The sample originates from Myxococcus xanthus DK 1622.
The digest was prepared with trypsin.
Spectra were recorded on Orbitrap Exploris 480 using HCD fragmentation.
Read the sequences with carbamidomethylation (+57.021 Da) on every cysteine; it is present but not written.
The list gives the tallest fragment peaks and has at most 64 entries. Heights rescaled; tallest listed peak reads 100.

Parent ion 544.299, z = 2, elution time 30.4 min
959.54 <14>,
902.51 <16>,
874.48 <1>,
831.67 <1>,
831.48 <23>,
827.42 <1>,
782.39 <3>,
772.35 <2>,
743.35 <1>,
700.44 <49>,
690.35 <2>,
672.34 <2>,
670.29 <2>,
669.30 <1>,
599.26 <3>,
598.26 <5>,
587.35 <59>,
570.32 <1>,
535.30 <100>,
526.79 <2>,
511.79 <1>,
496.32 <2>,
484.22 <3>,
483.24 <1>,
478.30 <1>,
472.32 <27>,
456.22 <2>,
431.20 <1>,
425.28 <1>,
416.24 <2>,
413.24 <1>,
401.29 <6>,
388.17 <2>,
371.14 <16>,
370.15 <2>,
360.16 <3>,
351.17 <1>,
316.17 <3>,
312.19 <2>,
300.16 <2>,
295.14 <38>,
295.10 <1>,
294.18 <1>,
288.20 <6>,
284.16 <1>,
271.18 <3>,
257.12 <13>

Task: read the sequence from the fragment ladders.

Neutral precursor mass: 1086.583 Da, from m/z 544.299 at charge 2+.

Reading the y ions from the C-terminus, with water plus a proton (19.018) as the start:
y2 288.20: +269.18 = possibly L/I + R (order not shown)
y3 401.29: +113.09 = L/I
y4 472.32: +71.03 = A
y5 587.35: +115.03 = D
y6 700.44: +113.09 = L/I
y7 831.48: +131.04 = M
y8 902.51: +71.03 = A
y9 959.54: +57.03 = G
What is left from the last y ion to MH+: 128.05 = Q

b series read N-terminus first; origin at a proton (1.007):
b? 257.12: +256.11 = a gap consistent with Q + Q
b? 388.17: +131.05 = M

These steps get as far as QGAMLDAL[269.18 Da], leaving the gaps open. L is written for L/I.

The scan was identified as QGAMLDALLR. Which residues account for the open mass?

Gap 269.18 -> LR (269.185)
Whole peptide: calculated 1086.586 Da, measured 1086.583.

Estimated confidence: 99%
Peak assignments: 257.12 b3, 271.18 y2-NH3, 288.20 y2, 294.18 y5(2+), 300.16 int(LDA), 316.17 int(AML), 360.16 int(MLD), 370.15 b4-H2O, 371.14 b4-NH3, 388.17 b4, 401.29 y3, 413.24 int(LDAL), 416.24 y7(2+), 431.20 int(AMLD), 472.32 y4, 483.24 b5-H2O, 484.22 b5-NH3, 535.30 precursor-H2O(2+), 570.32 y5-NH3, 587.35 y5, 598.26 b6-H2O, 599.26 b6-NH3, 669.30 b7-H2O, 670.29 b7-NH3, 700.44 y6, 782.39 b8-H2O, 831.48 y7, 902.51 y8, 959.54 y9